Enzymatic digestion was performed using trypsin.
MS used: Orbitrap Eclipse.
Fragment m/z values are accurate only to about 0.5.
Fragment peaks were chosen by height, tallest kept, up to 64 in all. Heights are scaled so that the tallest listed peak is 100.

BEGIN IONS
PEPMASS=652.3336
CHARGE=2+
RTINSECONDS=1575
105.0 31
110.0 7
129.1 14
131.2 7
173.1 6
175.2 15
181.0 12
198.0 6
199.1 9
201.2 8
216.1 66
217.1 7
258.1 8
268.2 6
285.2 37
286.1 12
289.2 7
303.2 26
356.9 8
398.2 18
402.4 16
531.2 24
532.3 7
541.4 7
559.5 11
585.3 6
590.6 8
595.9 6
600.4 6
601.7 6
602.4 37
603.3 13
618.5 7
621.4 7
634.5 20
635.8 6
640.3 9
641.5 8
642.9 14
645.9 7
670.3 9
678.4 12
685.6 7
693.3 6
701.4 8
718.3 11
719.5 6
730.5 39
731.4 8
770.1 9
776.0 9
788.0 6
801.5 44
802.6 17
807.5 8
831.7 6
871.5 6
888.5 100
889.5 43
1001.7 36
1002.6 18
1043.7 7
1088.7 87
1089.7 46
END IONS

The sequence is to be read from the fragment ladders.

The 2+ precursor ion, m/z 652.3336, has neutral mass 1302.653 Da.

Reading from the C-terminal end, the y series starts at water plus a proton (19.018):
y1 175.2: +156.2 = R
y2 289.2: +114.0 = N
y3 402.4: +113.2 = L/I
y5 602.4: +200.0 = a gap (could be A + E, or L/I + S, or T + V, in either order)
y6 730.5: +128.1 = K/Q
y7 801.5: +71.0 = A
y8 888.5: +87.0 = S
y9 1001.7: +113.2 = L/I
y10 1088.7: +87.0 = S
From the final y ion to the whole peptide (MH+): 215.0 = a gap (could be K/Q + S, or N + T, in either order)

b series, reading in from the N-terminus, initial value a proton (1.007):
b2 216.1: +215.1 = a gap (could be K/Q + S, or N + T, in either order)
b3 303.2: +87.1 = S

Partial sequence: [gap 215.1]SLSA(K/Q)[gap 200.0]LNR. Leu and Ile weigh the same, so both are written L.

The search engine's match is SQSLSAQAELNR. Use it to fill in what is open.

215.1 = SQ (calculated 215.091)
200.0 = AE (calculated 200.080)
Calculated mass 1302.653 Da; observed 1302.653 Da.

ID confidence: 0.99
Peak identities: 175.2 [y1] | 199.1 [b2-NH3] | 216.1 [b2] | 285.2 [b3-H2O] | 289.2 [y2] | 303.2 [b3] | 398.2 [b4-H2O] | 402.4 [y3] | 585.3 [y5-NH3] | 602.4 [y5] | 603.3 [y5 13C] | 730.5 [y6] | 731.4 [y6 13C] | 801.5 [y7] | 802.6 [y7 13C] | 871.5 [y8-NH3] | 888.5 [y8] | 889.5 [y8 13C] | 1001.7 [y9] | 1002.6 [y9 13C] | 1088.7 [y10] | 1089.7 [y10 13C]